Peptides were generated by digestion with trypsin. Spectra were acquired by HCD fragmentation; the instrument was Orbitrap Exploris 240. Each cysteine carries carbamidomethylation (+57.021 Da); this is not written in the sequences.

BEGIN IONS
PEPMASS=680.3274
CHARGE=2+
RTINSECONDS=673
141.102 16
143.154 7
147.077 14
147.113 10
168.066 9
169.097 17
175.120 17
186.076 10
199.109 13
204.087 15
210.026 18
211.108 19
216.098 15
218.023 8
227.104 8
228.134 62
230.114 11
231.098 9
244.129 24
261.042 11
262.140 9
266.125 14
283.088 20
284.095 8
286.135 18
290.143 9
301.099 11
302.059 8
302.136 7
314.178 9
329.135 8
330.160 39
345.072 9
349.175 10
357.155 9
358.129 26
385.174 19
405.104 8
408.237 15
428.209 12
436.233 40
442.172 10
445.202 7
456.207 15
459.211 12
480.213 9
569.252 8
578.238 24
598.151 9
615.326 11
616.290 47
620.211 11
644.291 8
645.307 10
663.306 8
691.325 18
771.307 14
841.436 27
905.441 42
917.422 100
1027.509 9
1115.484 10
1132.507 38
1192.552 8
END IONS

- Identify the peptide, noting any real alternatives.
  VQSQPEINDSDK
Estimated confidence: 99%

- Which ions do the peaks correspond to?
  147.11 = y1, 211.11 = b2-17, 228.13 = b2, 244.13 = y2-18, 262.14 = y2, 349.18 = y3, 459.21 = y8^2+, 569.25 = internal PEIND, 578.24 = y5, 691.33 = y6, 917.42 = y8, 1115.48 = y10-17, 1132.51 = y10